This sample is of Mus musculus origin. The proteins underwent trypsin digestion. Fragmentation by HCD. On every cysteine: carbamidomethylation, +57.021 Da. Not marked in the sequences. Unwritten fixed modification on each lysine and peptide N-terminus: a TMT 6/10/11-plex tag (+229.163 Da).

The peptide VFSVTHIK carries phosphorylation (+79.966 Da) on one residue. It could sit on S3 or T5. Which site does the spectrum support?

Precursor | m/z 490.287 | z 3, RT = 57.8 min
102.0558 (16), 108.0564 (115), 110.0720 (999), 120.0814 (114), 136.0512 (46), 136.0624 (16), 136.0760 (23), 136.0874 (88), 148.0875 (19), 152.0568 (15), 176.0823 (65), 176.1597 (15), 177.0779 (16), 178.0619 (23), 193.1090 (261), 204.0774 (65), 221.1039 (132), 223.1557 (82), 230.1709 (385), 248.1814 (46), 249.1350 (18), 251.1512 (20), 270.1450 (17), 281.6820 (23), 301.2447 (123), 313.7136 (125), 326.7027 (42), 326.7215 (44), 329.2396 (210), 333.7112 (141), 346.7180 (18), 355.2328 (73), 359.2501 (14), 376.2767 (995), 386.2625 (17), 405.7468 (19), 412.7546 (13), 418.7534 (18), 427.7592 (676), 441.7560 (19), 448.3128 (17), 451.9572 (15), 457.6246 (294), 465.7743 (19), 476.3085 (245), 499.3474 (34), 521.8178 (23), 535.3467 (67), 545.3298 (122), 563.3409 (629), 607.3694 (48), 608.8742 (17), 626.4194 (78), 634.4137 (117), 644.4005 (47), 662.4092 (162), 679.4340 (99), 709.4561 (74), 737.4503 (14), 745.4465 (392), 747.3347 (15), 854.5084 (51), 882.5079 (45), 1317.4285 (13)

The peptide is VFSVT(ph)HIK; the site is T5. The signal assigned to b3 at 563.3409 and b4 at 662.4092 is compatible with T5 and not with S3.

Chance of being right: 0.99
Peak identities:
| m/z | ion |
|---|---|
| 110.0720 | imm H |
| 376.2767 | y1 |
| 563.3409 | b3 |
| 745.4465 | b5-H3PO4 |
| 230.1709 | intact tag |
| 457.6246 | precursor-H3PO4+++ |
| 476.3085 | b2 |
| 329.2396 | b1 |
| 662.4092 | b4 |
| 313.7136 | y3++ |
| 301.2447 | a1 |
| 545.3298 | b3-H2O |
| 634.4137 | a4 |
| 120.0814 | imm F |
| 223.1557 | HI-CO internal |
| 626.4194 | y3 |
| 709.4561 | y4-H3PO4 |
| 355.2328 | y4-H3PO4++ |
| 535.3467 | a3 |
| 644.4005 | b4-H2O |
| 882.5079 | b6-H3PO4 |
| 521.8178 | y7-H3PO4++ |
| 251.1512 | HI internal |
| 441.7560 | b6-H3PO4++ |
| 448.3128 | a2 |
| 359.2501 | y1-NH3 |